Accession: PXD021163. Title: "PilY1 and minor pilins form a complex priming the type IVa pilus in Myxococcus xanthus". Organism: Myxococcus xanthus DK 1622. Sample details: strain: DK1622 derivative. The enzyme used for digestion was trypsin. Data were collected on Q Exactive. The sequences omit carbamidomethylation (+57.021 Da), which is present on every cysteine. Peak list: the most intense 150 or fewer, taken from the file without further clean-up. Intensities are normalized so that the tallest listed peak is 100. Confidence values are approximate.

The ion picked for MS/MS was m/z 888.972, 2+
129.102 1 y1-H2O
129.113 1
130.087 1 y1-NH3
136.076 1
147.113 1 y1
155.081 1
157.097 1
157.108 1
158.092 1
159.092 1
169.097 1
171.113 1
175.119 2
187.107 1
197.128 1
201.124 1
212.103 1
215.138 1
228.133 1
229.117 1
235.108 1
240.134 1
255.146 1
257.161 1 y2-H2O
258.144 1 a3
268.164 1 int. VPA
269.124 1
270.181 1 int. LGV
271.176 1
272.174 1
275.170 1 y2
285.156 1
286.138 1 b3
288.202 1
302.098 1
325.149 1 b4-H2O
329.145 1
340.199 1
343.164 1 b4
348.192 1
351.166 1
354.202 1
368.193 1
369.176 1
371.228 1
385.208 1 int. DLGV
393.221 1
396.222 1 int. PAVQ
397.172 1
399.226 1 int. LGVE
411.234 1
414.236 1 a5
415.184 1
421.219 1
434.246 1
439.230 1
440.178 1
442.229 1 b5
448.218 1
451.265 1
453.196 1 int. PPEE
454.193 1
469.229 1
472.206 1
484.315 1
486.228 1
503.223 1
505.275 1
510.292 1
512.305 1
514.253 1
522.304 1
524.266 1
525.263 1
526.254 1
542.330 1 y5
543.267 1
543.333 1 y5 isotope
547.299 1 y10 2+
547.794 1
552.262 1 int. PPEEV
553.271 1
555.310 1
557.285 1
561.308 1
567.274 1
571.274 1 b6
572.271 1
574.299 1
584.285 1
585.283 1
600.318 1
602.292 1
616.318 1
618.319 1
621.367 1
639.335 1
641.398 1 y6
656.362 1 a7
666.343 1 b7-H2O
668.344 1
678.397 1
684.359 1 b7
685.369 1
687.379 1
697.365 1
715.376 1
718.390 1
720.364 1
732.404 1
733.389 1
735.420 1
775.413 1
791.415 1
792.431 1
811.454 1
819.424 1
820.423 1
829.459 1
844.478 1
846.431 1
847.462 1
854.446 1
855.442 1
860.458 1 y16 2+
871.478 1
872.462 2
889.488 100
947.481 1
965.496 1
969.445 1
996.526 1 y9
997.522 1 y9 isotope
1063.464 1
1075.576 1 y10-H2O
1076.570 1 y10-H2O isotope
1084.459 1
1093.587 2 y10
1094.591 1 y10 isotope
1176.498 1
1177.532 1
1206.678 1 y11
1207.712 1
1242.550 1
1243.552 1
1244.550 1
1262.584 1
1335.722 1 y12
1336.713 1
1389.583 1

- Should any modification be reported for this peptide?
  No, there is none to report.

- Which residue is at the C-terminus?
  Lysine (K).

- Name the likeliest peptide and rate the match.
  GDLGVEIPPEEVPAVQK 99%